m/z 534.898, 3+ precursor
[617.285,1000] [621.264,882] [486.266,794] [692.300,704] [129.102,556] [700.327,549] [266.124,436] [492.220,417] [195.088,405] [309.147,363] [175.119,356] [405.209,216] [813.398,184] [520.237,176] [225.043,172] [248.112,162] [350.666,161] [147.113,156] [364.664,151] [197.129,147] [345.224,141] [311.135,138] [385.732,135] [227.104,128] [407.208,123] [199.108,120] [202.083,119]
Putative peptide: HGAPEEALT[Phospho]PDTER
Confidence: 99%
Formula: C63H100N19O28P
Calculated mass: 1601.6723 Da
Explained intensity: 71%
Backbone bonds with an ion: 9 of 13
Source protein: Cysteine protease atg-4.2 (atg-4.2, Q9U1N6)
Neutral mass: 1601.672 Da
Peak assignments: 175.119 y1; 195.088 b2; 199.108 PE-CO internal; 227.104 PE internal; 248.112 b3-H2O; 266.124 b3; 309.147 y5 2+; 311.135 b6 2+; 350.666 y6-H3PO4 2+; 405.209 y3; 407.208 y7-H3PO4 2+; 492.220 b5; 520.237 y4; 617.285 y5; 621.264 b6; 692.300 b7; 700.327 y6-H3PO4

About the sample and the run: The sample is from Caenorhabditis elegans. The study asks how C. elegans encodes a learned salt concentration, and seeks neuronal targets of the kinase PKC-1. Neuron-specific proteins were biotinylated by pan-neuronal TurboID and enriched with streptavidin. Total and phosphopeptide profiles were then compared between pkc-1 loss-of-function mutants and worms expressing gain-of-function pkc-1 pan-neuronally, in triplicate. Young adult worms sonicated in PTS buffer; biotinylated proteins enriched on streptavidin agarose; reduced, alkylated, trypsin digested, detergent removed, C18 desalted. Sample conditions: material: whole animals, neuronal proteins labelled by TurboID; genotype: pan-neuronal pkc-1(A160E) gain of function; pan-neuronal TurboID; time: young adult; extract: streptavidin-enriched proteins, phosphopeptides. The protease used was trypsin. Which instrument and fragmentation? Q Exactive HF and HCD.